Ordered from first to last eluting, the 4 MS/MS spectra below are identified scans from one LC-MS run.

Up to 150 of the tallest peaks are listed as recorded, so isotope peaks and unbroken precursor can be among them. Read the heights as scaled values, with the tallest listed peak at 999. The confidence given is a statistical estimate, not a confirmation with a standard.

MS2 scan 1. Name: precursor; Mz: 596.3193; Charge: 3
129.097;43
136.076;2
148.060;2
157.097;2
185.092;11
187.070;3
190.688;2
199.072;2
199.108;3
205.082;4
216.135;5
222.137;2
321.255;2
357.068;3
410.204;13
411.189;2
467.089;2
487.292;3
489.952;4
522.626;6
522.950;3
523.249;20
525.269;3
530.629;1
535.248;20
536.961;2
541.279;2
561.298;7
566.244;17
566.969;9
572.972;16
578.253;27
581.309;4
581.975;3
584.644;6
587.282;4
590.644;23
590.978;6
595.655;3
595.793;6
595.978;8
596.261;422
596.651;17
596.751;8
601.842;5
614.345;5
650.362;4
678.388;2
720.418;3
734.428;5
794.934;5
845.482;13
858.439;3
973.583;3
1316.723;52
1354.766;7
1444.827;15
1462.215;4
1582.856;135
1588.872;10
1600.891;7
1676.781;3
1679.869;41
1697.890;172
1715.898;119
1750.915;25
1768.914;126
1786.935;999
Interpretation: [Gln->pyro-Glu]-QSGSKNTGAKKRKIDDA
Confidence in the match: good, 90%
Not ruled out: n/a
Assigned peaks: 187.070 y2-H2O | 199.072 b2 | 205.082 y2 | 487.292 y8++ | 590.644 precursor-NH3+++ | 590.978 precursor-NH3+++ M+1 | 601.842 y11++ | 650.362 y12-NH3++ | 734.428 b14++ | 794.934 y15++ | 845.482 y7 | 973.583 y8 | 1316.723 y12 | 1354.766 b13 | 1444.827 y13 | 1582.856 b15 | 1588.872 y15 | 1679.869 b16-H2O | 1697.890 b16 | 1786.935 precursor

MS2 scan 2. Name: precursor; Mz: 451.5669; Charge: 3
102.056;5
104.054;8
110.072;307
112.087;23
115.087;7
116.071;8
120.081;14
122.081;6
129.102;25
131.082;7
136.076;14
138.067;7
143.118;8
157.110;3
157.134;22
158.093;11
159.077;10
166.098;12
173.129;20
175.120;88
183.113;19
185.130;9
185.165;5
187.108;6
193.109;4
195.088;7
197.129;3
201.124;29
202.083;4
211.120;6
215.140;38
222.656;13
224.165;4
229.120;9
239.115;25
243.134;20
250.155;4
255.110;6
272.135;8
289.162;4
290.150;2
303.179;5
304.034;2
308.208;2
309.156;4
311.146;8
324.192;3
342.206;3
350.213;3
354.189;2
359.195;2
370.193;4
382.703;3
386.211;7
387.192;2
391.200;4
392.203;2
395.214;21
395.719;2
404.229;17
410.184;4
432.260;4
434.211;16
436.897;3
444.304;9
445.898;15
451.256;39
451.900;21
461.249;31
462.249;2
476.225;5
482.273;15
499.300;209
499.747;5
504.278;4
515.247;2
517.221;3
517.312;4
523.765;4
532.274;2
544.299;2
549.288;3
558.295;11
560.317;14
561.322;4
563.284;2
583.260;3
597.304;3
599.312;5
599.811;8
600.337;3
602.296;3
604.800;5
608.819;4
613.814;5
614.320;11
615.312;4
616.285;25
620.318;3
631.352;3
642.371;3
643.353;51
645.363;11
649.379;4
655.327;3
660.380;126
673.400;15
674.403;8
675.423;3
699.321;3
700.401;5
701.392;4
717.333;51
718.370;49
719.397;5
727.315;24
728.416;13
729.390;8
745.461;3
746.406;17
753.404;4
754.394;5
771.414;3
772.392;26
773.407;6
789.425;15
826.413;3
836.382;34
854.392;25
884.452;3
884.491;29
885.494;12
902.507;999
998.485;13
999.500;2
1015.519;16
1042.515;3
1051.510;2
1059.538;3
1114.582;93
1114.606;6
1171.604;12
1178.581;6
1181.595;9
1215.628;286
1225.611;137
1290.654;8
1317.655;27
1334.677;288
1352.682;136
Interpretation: HTVNMRDPLNR
Confidence in the match: firm, 99%
Not ruled out: n/a
Assigned peaks: 104.054 imm. M | 110.072 imm. H | 112.087 imm. R-NH3 | 157.110 y1-H2O | 158.093 y1-NH3 | 175.120 y1 | 211.120 a2 | 239.115 b2 | 250.155 y4++ | 272.135 y2-NH3 | 289.162 y2 | 370.193 b6++ | 476.225 b8++ | 482.273 y4-NH3 | 499.300 y4 | 499.747 y8-NH3++ | 517.221 int. NMRD | 523.765 b9-H2O++ | 597.304 y5-NH3 | 599.312 y10-H2O++ | 599.811 y10-NH3++ | 753.404 y6-NH3 | 836.382 b7-H2O | 854.392 b7 | 998.485 y8-NH3 | 1015.519 y8 | 1114.582 y9 | 1178.581 b10 | 1215.628 y10 | 1352.682 precursor

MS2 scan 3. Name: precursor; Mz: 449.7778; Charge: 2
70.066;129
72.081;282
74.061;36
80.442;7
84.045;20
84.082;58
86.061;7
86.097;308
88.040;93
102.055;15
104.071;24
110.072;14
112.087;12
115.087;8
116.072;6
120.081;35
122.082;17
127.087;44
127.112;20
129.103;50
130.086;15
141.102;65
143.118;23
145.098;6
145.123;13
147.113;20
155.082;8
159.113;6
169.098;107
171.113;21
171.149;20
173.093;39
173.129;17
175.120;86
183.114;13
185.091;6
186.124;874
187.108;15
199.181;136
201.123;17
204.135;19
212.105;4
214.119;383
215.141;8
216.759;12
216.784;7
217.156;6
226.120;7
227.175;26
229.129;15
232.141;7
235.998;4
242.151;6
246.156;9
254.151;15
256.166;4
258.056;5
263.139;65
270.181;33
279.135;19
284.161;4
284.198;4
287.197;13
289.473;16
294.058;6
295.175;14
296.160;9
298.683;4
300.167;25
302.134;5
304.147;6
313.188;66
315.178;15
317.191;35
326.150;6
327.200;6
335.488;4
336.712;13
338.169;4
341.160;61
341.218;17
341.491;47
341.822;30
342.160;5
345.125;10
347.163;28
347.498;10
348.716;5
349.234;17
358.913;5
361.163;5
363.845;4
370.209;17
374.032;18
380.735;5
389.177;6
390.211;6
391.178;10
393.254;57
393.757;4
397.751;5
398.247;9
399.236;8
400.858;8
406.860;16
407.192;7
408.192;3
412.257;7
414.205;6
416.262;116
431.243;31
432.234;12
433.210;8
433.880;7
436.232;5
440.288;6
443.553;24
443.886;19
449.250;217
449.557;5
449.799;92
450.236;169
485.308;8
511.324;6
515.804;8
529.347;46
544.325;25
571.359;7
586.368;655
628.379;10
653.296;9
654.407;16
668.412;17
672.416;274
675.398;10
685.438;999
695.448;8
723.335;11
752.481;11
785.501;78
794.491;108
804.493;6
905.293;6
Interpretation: NVVGIVAAR
Confidence in the match: firm, 99%
Not ruled out: n/a
Assigned peaks: 72.081 imm. V | 86.097 imm. L/I | 112.087 imm. R-NH3 | 143.118 int. GI-CO | 171.113 int. GI | 175.120 y1 | 186.124 a2 | 214.119 b2 | 229.129 y2-NH3 | 242.151 int. VAA | 246.156 y2 | 256.166 int. VVG | 270.181 int. VGI | 284.198 int. IVA | 295.175 b3-H2O | 296.160 b3-NH3 | 300.167 y3-NH3 | 313.188 b3 | 317.191 y3 | 341.218 int. GIVA | 370.209 b4 | 399.236 y4-NH3 | 416.262 y4 | 529.347 y5 | 586.368 y6 | 668.412 y7-NH3 | 685.438 y7

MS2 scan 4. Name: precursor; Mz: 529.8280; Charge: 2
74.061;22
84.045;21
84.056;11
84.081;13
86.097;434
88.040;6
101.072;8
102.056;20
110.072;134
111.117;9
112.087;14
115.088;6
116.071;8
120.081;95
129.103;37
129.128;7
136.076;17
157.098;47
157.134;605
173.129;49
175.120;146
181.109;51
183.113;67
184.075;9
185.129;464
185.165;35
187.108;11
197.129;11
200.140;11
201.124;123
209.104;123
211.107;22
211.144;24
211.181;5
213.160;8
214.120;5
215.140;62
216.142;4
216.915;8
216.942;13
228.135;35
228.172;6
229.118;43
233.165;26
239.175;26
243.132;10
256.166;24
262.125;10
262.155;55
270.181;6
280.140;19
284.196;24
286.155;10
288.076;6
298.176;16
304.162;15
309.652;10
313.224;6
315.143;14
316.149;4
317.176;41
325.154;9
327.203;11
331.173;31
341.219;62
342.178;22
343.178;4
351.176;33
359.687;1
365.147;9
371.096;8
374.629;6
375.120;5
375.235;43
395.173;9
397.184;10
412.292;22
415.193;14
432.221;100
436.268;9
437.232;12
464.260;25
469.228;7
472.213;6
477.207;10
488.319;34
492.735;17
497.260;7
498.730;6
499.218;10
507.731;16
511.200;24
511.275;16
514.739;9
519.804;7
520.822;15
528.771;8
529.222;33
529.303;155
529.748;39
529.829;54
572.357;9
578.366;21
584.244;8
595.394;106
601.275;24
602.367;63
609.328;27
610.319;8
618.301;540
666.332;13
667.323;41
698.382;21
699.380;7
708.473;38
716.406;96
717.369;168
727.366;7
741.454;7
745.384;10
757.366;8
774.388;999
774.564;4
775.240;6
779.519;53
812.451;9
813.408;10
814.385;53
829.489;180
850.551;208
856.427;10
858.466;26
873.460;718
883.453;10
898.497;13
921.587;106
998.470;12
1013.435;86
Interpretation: HAAALPPLLR
Confidence in the match: firm, 99%
Not ruled out: n/a
Assigned peaks: 86.097 imm. L/I | 110.072 imm. H | 112.087 imm. R-NH3 | 175.120 y1 | 181.109 a2 | 209.104 b2 | 214.120 int. AAA | 256.166 int. AAL | 262.125 b3-H2O | 280.140 b3 | 327.203 int. AAAL | 351.176 b4 | 436.268 a5 | 464.260 b5 | 520.822 precursor-H2O++ | 529.829 precursor++ | 578.366 y5-NH3 | 595.394 y5 | 708.473 y6 | 779.519 y7 | 850.551 y8 | 921.587 y9
Likely interfering peptide: AIVGVWQER (2+), giving 185.129 b2 | 284.196 b3 | 304.162 y2 | 341.219 b4 | 432.221 y3 | 618.301 y4 | 717.369 y5 | 774.388 y6 | 873.460 y7

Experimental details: The origin of the sample is Homo sapiens. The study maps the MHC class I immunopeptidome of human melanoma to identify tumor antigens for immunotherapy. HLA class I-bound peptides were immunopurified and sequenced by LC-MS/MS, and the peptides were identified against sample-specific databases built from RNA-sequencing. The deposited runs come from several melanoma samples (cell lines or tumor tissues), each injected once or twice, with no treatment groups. No protease digestion was performed before the peptides were measured. Measured on orbitrap.